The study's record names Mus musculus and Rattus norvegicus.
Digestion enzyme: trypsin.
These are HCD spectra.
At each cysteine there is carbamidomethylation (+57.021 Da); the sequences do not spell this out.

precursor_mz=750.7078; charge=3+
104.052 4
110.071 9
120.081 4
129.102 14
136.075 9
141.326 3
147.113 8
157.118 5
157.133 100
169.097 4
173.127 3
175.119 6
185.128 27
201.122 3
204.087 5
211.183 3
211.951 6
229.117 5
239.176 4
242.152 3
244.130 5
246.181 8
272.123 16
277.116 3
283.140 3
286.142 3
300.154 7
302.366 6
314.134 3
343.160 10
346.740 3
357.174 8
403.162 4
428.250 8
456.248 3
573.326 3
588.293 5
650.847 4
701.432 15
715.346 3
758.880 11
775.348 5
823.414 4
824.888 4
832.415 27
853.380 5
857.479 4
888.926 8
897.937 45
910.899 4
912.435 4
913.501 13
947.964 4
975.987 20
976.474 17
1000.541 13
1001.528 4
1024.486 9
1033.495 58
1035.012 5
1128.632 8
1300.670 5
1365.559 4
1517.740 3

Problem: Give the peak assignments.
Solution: [(147.11, "y1 +K"), (246.18, "y2 +V"), (701.43, "y6"), (913.50, "y8 +PD"), (1000.54, "y9 +S"), (1128.63, "y10 +K"), (1300.67, "y12 +GD"), (650.85, "y12^2"), (758.88, "y14^2 +SE"), (832.42, "y15^2 +F"), (897.94, "y16^2 +M"), (975.99, "y18^2 +GV"), (1033.50, "y19^2 +D"), (185.13, "b2 +AI"), (300.15, "b3 +D"), (357.17, "b4 +G"), (456.25, "b5 +V"), (775.35, "b15^2"), (129.10, "y1-18"), (823.41, "y15-18^2"), (888.93, "y16-18^2"), (1024.49, "y19-18^2"), (157.13, "a2"), (428.25, "a5"), (201.12, "int ID-28"), (229.12, "int ID"), (244.13, "int DK"), (272.12, "int DGV"), (286.14, "int IDG"), (403.16, "int DGVM"), (104.05, "imm(M)"), (120.08, "imm(F)"), (976.47, "y18^2 isotope"), (1001.53, "y9 isotope")]

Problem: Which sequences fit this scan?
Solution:
1. AIDGVMFSEGDKSPDGRIEVK (confidence 0.99)